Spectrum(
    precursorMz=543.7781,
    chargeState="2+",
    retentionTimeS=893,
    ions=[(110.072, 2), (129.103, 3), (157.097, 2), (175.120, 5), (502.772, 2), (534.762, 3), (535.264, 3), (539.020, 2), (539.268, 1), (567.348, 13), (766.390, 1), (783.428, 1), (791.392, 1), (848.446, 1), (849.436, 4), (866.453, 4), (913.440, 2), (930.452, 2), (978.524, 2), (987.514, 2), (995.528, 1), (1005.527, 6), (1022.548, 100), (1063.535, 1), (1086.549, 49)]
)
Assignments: 175.120 = y1 +R; 567.348 = y4 +VHR; 783.428 = y6 +TD; 930.452 = y7 +M[Oxidation]; 157.097 = b2 +GV; 766.390 = y6-NH3; 913.440 = y7-NH3; 129.103 = a2; 535.264 = prec-NH3²⁺; 1086.549 = prec; 110.072 = imm. H
Interpretation: GVM[Oxidation]TDVHRR, probability 0.99
PTMs: oxidation on M3; Precursor mass error: +1.5 ppm; Intensity explained: 39%; Cleavages seen: 4 of 8; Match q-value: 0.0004; Species: Homo sapiens; Measured neutral mass: 1085.542 Da

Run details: The biological material was derived from Homo sapiens. The sample: extract: MHC class I immunoprecipitated peptides. Keep in mind that nobody digested this sample with a protease before measuring it. The experiment used orbitrap as its mass spectrometer.